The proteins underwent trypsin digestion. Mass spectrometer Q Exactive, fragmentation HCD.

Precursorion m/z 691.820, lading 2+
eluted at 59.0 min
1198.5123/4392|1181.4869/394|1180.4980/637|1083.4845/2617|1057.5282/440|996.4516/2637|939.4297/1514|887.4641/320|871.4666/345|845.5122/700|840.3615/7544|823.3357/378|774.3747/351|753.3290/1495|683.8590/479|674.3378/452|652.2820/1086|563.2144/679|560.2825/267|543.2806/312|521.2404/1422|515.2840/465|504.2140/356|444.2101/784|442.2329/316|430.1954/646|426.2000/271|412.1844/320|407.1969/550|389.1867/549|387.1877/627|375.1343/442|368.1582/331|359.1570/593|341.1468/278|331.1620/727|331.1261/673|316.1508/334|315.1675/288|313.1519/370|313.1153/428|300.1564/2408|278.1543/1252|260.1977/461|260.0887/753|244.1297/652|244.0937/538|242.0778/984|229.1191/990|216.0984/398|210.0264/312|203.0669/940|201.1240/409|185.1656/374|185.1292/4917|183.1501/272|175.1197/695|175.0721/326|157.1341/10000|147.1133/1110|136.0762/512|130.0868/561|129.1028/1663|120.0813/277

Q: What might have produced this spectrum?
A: ALDSGVSTMNEMK (prob. 0.99)

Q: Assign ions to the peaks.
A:
* 147.1133 = y1
* 278.1543 = y2
* 407.1969 = y3
* 521.2404 = y4
* 652.2820 = y5
* 753.3290 = y6
* 840.3615 = y7
* 939.4297 = y8
* 996.4516 = y9
* 1083.4845 = y10
* 1198.5123 = y11
* 185.1292 = b2
* 300.1564 = b3
* 387.1877 = b4
* 444.2101 = b5
* 543.2806 = b6
* 129.1028 = y1-H2O
* 130.0868 = y1-NH3
* 389.1867 = y3-H2O
* 504.2140 = y4-NH3
* 823.3357 = y7-NH3
* 1180.4980 = y11-H2O
* 1181.4869 = y11-NH3
* 426.2000 = b5-H2O
* 157.1341 = a2
* 515.2840 = a6
* 175.0721 = DS-CO internal
* 201.1240 = LD-CO internal
* 203.0669 = DS internal
* 216.0984 = NE-CO internal
* 229.1191 = LD internal
* 242.0778 = DSG-H2O internal
* 244.0937 = NE internal
* 244.1297 = SGV internal
* 260.0887 = DSG internal
* 316.1508 = LDS internal
* 331.1620 = SGVS internal
* 359.1570 = DSGV internal
* 375.1343 = MNE internal

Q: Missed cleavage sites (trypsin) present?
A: There are none.